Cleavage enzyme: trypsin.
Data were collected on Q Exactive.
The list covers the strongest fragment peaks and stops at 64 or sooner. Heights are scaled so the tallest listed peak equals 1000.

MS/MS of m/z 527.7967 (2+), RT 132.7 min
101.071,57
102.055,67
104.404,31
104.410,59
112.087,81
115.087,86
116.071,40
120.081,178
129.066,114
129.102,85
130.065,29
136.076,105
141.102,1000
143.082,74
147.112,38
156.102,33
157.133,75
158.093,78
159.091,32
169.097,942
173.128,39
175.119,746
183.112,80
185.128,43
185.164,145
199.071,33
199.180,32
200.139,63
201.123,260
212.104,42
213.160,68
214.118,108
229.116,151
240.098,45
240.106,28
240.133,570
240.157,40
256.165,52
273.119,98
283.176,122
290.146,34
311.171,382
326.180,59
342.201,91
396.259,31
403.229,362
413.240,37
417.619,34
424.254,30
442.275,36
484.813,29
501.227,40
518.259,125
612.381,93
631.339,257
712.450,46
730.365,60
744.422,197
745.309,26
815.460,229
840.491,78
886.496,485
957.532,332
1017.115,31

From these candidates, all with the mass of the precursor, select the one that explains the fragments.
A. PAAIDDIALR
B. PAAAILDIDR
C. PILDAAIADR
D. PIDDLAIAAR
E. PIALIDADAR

B; PAAAILDIDR.

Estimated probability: 99%
Ions assigned:
- imm R-NH3, 112.087
- internal AA-CO, 115.087
- a2, 141.102
- internal AA, 143.082
- internal AI-CO, 157.133
- y1-NH3, 158.093
- b2, 169.097
- y1, 175.119
- internal AI, 185.128
- internal LD-CO, 201.123
- internal AAA, 214.118
- internal LD, 229.116
- b3, 240.133
- internal AAI, 256.165
- y2-NH3, 273.119
- a4, 283.176
- y2, 290.146
- b4, 311.171
- internal ILD, 342.201
- a5, 396.259
- y3, 403.229
- internal AILD, 413.240
- b5, 424.254
- y4-NH3, 501.227
- y4, 518.259
- y5, 631.339
- y6, 744.422
- y7, 815.460
- y8, 886.496
- y9, 957.532